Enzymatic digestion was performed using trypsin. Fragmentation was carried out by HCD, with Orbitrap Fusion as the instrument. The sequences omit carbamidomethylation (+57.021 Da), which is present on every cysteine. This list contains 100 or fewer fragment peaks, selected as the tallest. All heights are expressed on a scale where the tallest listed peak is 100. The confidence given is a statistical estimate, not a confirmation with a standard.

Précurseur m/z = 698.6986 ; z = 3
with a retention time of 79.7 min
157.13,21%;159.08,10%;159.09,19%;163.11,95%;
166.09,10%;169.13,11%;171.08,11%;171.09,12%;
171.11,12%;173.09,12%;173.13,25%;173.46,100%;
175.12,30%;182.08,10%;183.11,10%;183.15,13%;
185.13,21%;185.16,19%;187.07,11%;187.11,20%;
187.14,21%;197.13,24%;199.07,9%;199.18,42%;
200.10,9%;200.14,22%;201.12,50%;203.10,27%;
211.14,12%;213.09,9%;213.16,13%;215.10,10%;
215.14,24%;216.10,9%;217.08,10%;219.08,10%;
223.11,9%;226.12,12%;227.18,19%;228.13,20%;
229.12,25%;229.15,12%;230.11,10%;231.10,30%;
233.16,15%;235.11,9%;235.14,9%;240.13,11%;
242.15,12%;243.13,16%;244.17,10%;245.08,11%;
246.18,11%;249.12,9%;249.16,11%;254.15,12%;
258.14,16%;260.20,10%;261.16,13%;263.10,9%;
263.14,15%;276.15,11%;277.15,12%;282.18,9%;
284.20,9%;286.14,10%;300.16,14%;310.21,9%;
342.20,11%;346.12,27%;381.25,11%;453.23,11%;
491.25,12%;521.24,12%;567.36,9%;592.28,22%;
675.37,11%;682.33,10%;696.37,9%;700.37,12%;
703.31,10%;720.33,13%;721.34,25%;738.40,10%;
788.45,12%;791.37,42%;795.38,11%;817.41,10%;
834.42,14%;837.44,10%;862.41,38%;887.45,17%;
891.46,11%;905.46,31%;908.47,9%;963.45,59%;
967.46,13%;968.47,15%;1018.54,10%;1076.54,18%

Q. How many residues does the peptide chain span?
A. 19 residues.

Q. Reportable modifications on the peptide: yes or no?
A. None.

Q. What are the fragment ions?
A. 276.15 y2; 521.24 y4; 592.28 y5; 720.33 y6; 791.37 y7; 862.41 y8; 963.45 y9; 1076.54 y10; 231.10 b2; 346.12 b3; 721.34 b6; 834.42 b7; 905.46 b8; 1018.54 b9; 258.14 y2-H2O; 703.31 y6-NH3; 213.09 b2-H2O; 887.45 b8-H2O; 203.10 a2; 491.25 int. DVYL

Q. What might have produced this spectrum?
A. TEDVYLLAILTAAQANMEK (prob. 99%)

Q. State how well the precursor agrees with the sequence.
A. The calculated m/z equals 698.6978; accordingly, the error equals +1.2 ppm.

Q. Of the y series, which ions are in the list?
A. y2, y4, y5, y6, y7, y8, y9 and y10.

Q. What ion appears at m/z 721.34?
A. The ion at m/z 721.34 is b6, corresponding to the first 6 residues (TEDVYL), charge 1+.